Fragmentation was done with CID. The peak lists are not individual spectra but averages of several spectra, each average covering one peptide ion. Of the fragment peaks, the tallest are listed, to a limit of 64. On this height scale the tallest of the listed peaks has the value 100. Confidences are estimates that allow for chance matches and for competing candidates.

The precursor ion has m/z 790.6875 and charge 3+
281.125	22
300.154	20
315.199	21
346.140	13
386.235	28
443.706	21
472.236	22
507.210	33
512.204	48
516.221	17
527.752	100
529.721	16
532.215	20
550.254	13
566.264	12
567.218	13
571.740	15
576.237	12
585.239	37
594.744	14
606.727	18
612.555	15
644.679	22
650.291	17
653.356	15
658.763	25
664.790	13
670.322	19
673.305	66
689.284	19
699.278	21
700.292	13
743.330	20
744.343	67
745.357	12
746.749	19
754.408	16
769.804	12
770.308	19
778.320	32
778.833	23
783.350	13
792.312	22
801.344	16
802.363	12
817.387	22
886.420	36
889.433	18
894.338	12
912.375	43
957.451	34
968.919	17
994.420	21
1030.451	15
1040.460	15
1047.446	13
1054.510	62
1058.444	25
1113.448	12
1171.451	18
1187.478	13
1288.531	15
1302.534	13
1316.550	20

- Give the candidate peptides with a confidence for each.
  {"EFSAGHATEQEQ[+0.9840]PAAAAGDDAAPK": "99%"}

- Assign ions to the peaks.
  y12^2: 527.752
y8: 744.343
y7: 673.305
y12: 1054.510
b9-H2O: 912.375
b11-H2O^2: 585.239
y10: 886.420
y11: 957.451
b15^2: 778.320
y4: 386.235
b12^2: 658.763
b10: 1058.444
b15^2 13C: 778.833
y3: 315.199
y10^2: 443.706
b12: 1316.550
b15-NH3^2 13C: 770.308
b10^2: 529.721
b8: 801.344
a12: 1288.531
a10: 1030.451
b3-H2O: 346.140
b8-H2O: 783.350
y22^2: 1047.446
b7: 700.292
b11: 1187.478
y8 13C: 745.357
b15-NH3^2: 769.804

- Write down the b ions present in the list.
  b7, b8, b10, b11, b12 and b15.